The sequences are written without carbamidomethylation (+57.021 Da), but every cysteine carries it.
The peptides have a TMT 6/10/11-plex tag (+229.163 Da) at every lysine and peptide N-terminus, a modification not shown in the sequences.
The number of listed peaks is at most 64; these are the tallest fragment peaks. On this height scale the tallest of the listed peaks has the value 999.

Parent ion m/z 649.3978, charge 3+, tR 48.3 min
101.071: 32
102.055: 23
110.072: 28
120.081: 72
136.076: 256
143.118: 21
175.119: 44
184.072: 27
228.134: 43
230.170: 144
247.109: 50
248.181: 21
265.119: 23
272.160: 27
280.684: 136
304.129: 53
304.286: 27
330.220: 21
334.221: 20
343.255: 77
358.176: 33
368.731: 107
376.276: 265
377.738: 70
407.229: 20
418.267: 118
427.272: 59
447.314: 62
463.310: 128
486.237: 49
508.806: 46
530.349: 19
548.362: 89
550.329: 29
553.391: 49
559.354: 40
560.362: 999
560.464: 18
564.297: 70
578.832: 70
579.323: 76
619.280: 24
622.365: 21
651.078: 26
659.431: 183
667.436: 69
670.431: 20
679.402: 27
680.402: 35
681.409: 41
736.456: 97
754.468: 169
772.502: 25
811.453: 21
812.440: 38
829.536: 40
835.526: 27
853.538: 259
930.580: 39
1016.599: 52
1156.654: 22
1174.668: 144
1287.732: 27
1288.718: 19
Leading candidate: LPINSVYTGIVPSK (confidence 0.99)
Modified residues: only the fixed ones
Chemical formula: C85[13C]8H154N18[15N]2O24
Precursor error: +3.2 ppm
Bond coverage: 12 of 13
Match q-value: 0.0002
Protein's organism: Rattus norvegicus
Peak assignments: 376.276 y1, 463.310 y2, 560.362 y3, 280.684 y3^2, 659.431 y4, 330.220 y4^2, 829.536 y6, 930.580 y7, 343.255 b1, 553.391 b3, 667.436 b4, 754.468 b5, 853.538 b6, 1016.599 b7, 1174.668 b9, 736.456 b5-H2O, 835.526 b6-H2O, 1156.654 b9-H2O, 228.134 internal-IN, 247.109 internal-YT-H2O, 265.119 internal-YT, 272.160 internal-TGI, 136.076 imm. Y, 230.170 intact tag

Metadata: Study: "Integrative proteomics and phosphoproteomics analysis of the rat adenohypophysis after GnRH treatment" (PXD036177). Taxon: Rattus norvegicus. Adenohypophysis lysed in 8 M urea, reduced, alkylated, trypsin digested, TMT labelled, high-pH reverse-phase fractionated, IMAC phosphopeptide enrichment; EASY-nLC 1200 nanoLC coupled to Q Exactive HF-X, DDA, MaxQuant. Experimental condition: material: adenohypophysis; multiplexed conditions: negative control and GnRH (gonadorelin) treated. Digestion: trypsin. The spectra were recorded with HCD fragmentation.